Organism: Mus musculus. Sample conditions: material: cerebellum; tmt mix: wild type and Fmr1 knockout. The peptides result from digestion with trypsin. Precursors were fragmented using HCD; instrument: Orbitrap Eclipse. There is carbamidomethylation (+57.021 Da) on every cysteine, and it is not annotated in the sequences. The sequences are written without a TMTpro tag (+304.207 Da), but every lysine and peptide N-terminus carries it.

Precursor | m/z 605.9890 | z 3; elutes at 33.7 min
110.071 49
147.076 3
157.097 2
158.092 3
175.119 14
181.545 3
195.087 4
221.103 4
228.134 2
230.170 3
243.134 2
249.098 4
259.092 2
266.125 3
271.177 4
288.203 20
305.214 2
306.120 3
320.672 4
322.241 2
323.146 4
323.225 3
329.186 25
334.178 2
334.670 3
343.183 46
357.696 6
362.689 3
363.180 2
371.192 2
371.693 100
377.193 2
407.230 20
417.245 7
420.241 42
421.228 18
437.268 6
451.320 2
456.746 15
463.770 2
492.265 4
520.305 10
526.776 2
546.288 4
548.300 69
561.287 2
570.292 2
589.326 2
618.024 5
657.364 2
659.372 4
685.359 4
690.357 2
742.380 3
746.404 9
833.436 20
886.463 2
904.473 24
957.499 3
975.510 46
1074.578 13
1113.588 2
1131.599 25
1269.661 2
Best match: DQHGVAASSLEELR (99%)
Modifications: only the fixed ones
Formula: C70[13C]7H127N21[15N]2O27
Theoretical neutral mass: 1814.9447 Da
Mass error: +0.2 ppm
Intensity explained: 85%
Cleavages seen: 13 of 13
Source protein: DNA fragmentation factor subunit alpha (Dffa, O54786)
Residues: 30-43
Organism: Mus musculus
Measured neutral mass: 1814.945 Da
Identified fragments: 110.071 imm H; 157.097 int. GV; 158.092 y1-NH3; 175.119 y1; 195.087 int. HG; 228.134 int. GVA; 243.134 int. LE; 259.092 int. EE; 266.125 int. QH; 271.177 y2-NH3; 288.203 y2; 305.214 tag ion; 323.146 int. QHG; 334.178 b3-H2O²⁺; 334.670 b3-NH3²⁺; 343.183 b3²⁺; 362.689 b4-H2O²⁺; 363.180 b4-NH3²⁺; 371.693 b4²⁺; 417.245 y3; 420.241 b1; 421.228 b5²⁺; 456.746 b6²⁺; 492.265 b7²⁺; 520.305 a2; 526.776 b8-H2O²⁺; 546.288 y4; 548.300 b2; 570.292 b9-H2O²⁺; 657.364 a3; 659.372 y5; 685.359 b3; 742.380 b4; 746.404 y6; 833.436 y7; 886.463 y8-H2O; 904.473 y8; 957.499 y9-H2O; 975.510 y9; 1074.578 y10; 1113.588 y11-H2O; 1131.599 y11